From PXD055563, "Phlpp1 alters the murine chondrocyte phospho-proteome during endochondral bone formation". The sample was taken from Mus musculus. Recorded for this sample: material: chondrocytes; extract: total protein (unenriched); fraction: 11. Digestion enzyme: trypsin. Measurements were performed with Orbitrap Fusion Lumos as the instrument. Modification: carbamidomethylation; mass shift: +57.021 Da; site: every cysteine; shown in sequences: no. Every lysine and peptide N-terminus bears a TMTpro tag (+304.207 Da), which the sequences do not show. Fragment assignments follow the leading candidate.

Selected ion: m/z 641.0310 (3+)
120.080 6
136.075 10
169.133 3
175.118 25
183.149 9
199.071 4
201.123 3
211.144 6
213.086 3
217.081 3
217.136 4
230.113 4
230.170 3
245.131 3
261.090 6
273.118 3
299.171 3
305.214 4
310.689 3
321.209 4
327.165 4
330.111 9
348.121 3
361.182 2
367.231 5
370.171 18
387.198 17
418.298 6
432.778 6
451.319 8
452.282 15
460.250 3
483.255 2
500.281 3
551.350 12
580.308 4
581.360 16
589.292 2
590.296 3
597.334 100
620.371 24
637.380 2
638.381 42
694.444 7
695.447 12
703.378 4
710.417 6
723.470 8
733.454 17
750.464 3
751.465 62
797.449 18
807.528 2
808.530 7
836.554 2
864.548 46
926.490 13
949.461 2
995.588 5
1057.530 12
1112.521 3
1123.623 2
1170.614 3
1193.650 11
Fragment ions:
175.12  y1 +R
387.20  y3 +PD
500.28  y4 +L
597.33  y5 +P
299.17  y5^2+
710.42  y6 +I
797.45  y7 +S
926.49  y8 +E
1057.53  y9 +M
1170.61  y10 +L
452.28  b1 +F
551.35  b2 +V
638.38  b3 +S
751.47  b4 +I
864.55  b5 +L
995.59  b6 +M
273.12  y2-NH3
370.17  y3-NH3
483.26  y4-NH3
580.31  y5-NH3
620.37  b3-H2O
733.45  b4-H2O
1193.65  b8-H2O
723.47  a4
836.55  a5
183.15  internal IP-CO
199.07  internal ES-H2O
201.12  internal SI
211.14  internal IP
213.09  internal PD
217.08  internal ES
217.14  internal LM-CO
245.13  internal LM
261.09  internal ME
330.11  internal MES-H2O
348.12  internal MES
120.08  imm(F)
305.21  whole tag
Best hit: FVSILMESIPLPDR
Certainty: 99%
Mods: only the fixed ones | Monoisotopic mass: 1920.0715 Da | Error: -0.2 ppm | Intensity explained: 81% | Organism: Mus musculus
Further peaks fit a co-eluting peptide: LYIIYNMLEVADR (3+, m/z 639.69): y3 361.18, y4 460.25, b2 581.36, y5 589.29, b3 694.44, b4 807.53